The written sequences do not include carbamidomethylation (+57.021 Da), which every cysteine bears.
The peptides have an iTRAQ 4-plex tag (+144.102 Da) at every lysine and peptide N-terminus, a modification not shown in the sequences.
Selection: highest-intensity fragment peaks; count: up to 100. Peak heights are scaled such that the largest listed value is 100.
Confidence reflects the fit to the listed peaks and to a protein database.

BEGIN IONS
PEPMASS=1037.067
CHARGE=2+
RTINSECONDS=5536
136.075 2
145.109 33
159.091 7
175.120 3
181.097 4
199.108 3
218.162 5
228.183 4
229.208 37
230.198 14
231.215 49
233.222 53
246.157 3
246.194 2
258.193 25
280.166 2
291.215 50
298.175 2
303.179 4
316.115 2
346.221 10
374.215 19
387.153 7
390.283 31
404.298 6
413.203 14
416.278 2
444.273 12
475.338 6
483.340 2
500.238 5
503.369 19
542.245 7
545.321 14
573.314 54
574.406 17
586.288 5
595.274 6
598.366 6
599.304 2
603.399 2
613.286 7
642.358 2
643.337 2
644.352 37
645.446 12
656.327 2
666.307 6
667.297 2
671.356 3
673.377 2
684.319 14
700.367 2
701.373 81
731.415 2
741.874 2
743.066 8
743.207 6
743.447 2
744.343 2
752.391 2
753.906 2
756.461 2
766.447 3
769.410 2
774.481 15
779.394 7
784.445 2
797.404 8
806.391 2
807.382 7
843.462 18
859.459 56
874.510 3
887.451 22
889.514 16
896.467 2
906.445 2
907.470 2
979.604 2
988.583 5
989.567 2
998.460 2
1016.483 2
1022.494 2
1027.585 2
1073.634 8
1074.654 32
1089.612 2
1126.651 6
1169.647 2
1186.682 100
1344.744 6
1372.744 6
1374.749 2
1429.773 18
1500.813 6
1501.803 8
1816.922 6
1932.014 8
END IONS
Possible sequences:
  LWEAGWPTVDEAALVK	very high, 99%
Elemental formula: C92[13C]6H149N21[15N]2O26 | Cleavages seen: 15 of 15 | Protein's organism: Neisseria gonorrhoeae | Precursor neutral mass: 2072.119 Da | Order not shown by the fragments: none
What each peak is: {"291.215": "y1+", "390.283": "y2+", "503.369": "y3+", "574.406": "y4+", "645.446": "y5+", "774.481": "y6+", "889.514": "y7+", "988.583": "y8+", "1089.612": "y9+", "545.321": "y9++", "1186.682": "y10+", "1372.744": "y11+", "1429.773": "y12+", "1500.813": "y13+", "258.193": "b1+", "444.273": "b2+", "573.314": "b3+", "644.352": "b4+", "701.373": "b5+", "887.451": "b6+", "756.461": "y6-H2O+", "1169.647": "y10-NH3+", "230.198": "a1+", "416.278": "a2+", "673.377": "a5+", "859.459": "a6+", "181.097": "internal-PT-H2O", "199.108": "internal-PT", "280.166": "internal-PTV-H2O", "298.175": "internal-PTV", "316.115": "internal-DEA", "387.153": "internal-DEAA", "413.203": "internal-PTVD", "542.245": "internal-PTVDE", "613.286": "internal-PTVDEA", "159.091": "imm W", "145.109": "whole tag"}

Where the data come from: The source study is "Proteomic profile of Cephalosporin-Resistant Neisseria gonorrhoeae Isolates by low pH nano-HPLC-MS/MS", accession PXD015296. Organism: Neisseria gonorrhoeae. Conditions of this sample: material: cells; medium: GC agar; time: 20 h growth; extract: whole-cell lysate, tryptic peptides; itraq channels: reference strain ATCC 49226 (114) and three cephalosporin-resistant clinical isolates (115, 116, 117). Peptides were produced with trypsin as the protease. Which instrument? Q Exactive.